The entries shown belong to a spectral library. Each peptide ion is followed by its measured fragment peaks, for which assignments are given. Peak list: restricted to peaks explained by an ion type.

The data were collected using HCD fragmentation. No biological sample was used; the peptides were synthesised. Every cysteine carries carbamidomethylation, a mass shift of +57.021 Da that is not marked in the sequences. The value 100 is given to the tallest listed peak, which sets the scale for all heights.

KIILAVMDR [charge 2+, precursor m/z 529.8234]
157.134	4	internal LA-CO
175.119	12	y1
185.129	2	internal LA
199.180	4	internal II-CO
214.191	3	a2
224.176	4	b2-H2O
225.159	6	b2-NH3
227.175	5	internal II
242.186	15	b2
290.145	1	y2
327.275	5	a3
337.260	5	b3-H2O
338.242	4	b3-NH3
340.259	2	internal IIL
355.270	15	b3
421.186	7	y3
440.359	5	a4
468.355	9	b4
511.400	2	a5
520.254	18	y4
521.316	24	prec-NH3++
539.391	6	b5
591.292	42	y5
638.460	2	b6
704.376	48	y6
817.460	100	y7
884.533	3	b8
930.544	36	y8
Confidence: high

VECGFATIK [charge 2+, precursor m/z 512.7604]
120.081	11	Imm-F
129.102	10	y1-H2O
130.086	11	y1-NH3
133.043	26	Imm-C(cam)
147.113	25	y1
173.092	4	internal AT
177.102	4	internal GF-CO
187.144	5	internal TI-CO
201.123	100	a2
205.097	5	internal GF
215.139	3	internal TI
218.059	12	internal CG
229.118	32	b2
260.197	18	y2
272.070	7	internal EC-H2O
276.134	7	internal GFA
290.080	4	internal EC
302.150	5	internal FAT-H2O
320.161	5	internal FAT
329.091	12	internal ECG-H2O
347.102	3	internal ECG
361.244	29	y3
365.128	37	internal CGF
377.182	10	internal GFAT
398.706	5	y7++
414.271	7	y4-H2O
432.282	27	y4
436.164	10	internal CGFA
579.350	12	y5
618.360	3	y6-H2O
636.371	43	y6
778.391	5	y7-H2O
779.381	5	y7-NH3
796.403	44	y7
907.435	7	y8-H2O
925.444	15	y8
Confidence: high

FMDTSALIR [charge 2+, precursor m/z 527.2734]
120.081	23	Imm-F
175.119	4	y1
217.081	2	internal DT
247.075	2	internal MD
251.121	64	a2
279.116	15	b2
288.204	2	y2
379.213	1	y7-H2O++
394.143	8	b3
401.287	3	y3
444.734	2	y8-H2O++
453.738	2	y8++
472.324	7	y4
495.190	2	b4
518.271	3	prec-H2O++
559.356	14	y5
660.404	21	y6
757.420	7	y7-H2O
775.431	100	y7
888.459	1	y8-H2O
906.472	17	y8
Confidence: high